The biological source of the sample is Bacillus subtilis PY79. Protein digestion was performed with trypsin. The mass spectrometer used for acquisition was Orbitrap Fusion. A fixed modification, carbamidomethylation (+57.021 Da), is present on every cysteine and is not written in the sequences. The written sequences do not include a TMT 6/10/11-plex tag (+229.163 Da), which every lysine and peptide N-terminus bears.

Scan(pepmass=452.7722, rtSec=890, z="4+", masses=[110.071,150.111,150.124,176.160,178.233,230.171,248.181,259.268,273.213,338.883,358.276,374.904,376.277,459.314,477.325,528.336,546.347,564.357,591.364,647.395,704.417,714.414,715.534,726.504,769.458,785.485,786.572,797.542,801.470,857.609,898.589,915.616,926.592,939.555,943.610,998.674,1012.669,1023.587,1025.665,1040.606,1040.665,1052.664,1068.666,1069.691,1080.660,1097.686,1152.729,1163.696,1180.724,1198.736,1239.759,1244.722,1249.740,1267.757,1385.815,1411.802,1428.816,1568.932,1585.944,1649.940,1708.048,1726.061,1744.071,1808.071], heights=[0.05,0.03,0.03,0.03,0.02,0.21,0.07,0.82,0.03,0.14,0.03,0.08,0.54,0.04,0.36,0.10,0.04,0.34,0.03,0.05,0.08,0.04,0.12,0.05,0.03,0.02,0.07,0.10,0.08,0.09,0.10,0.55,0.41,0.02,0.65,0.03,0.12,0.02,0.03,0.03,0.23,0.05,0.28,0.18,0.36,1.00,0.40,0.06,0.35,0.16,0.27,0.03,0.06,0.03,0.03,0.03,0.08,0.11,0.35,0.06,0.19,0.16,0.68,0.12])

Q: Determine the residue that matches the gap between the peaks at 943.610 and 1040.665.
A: A gap of 97.055 fits proline (P), residue mass 97.053.

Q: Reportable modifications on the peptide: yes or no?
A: Yes, the peptide bears oxidation on M7.

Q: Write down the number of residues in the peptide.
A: 10 amino acid residues.

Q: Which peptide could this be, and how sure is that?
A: RKAEPGM[+15.9949]STK
Conf.: high
Other possibilities: n/a

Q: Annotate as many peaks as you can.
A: y1 +K 376.277; y2 +T 477.325; y3 +S 564.357; b4 943.610; b5 +P 1040.665; b6 +G 1097.686; b7 +M[+15.9949] 1244.722; y2-H2O 459.314; y3-H2O 546.347; y4-CH4SO 647.395; y5-CH4SO 704.417; y6-CH4SO 801.470; b2-NH3 726.504; b3-NH3 797.542; b4-NH3 926.592; b6-NH3 1080.660; b7-CH4SO 1180.724; b8-CH4SO 1267.757; a1 358.276; a2 715.534; a3 786.572; a4 915.616; a5 1012.669; a6 1069.691; p 1808.071; intact tag 230.171

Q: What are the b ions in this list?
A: b4, b5, b6 and b7.

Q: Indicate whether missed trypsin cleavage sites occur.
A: Cleavage did not occur after R1 and K2; the total is 2.

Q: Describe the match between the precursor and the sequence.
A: Taking 452.7721 as the calculated m/z, the error equals +0.1 ppm.